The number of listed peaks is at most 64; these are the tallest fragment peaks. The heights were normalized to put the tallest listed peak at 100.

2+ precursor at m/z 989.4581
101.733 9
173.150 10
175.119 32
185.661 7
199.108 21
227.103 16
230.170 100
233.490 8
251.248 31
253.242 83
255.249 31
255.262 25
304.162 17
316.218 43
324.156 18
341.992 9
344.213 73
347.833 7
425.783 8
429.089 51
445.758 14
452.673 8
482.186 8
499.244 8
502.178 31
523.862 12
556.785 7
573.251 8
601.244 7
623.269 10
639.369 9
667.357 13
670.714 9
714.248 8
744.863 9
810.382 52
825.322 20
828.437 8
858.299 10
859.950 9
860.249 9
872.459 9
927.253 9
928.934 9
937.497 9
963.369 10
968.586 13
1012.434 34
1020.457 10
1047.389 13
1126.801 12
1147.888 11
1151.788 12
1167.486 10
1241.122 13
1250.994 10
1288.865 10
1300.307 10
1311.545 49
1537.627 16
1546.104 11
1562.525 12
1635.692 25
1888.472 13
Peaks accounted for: y1 = 175.119 | tag ion = 230.170 | y2 = 304.162 | a1 = 316.218 | internal PPE = 324.156 | b1 = 344.213 | internal PSDSD = 502.178 | internal PSDSDV = 601.244 | internal PPEPSD = 623.269 | a4 = 639.369 | b4 = 667.357 | y6 = 810.382 | y8 = 1012.434 | y11 = 1311.545 | y13 = 1537.627
Candidate: [TMT6plex]-NPPEPSDSDVFMEER 0.99
Formula: C81[13C]4H129N20[15N]O31S
Calculated mass: 1976.8989 Da
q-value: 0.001
Protein match: Heme binding protein 2 (A0A3Q2G4X8)
Position in protein: 109-123
Taxon: Cyprinodon variegatus
Measured neutral mass: 1976.902 Da
Peptide ends: one end was not made by the enzyme
Order not fixed by the main ion series: P3-E4, P5-D7, S8-D9, V10-E13

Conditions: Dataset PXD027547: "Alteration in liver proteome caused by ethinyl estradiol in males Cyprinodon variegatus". Species: Cyprinodon variegatus. The study asks how the synthetic estrogen ethinyl estradiol changes the liver proteome of adult male sheepshead minnow. Fish were exposed to 100 ng/L ethinyl estradiol or a DMSO solvent control for 7 days. Five pools per treatment, each of three fish, were labelled in one TMT10-plex set and split into 8 fractions. The sample: run type: fraction series; material: liver; sex: male; TMT mix: 5 ethinyl estradiol 100 ng/L pools and 5 solvent control (DMSO) pools; time: 7 days exposure. Digestion enzyme: trypsin. For these measurements the instrument was LTQ Orbitrap Elite.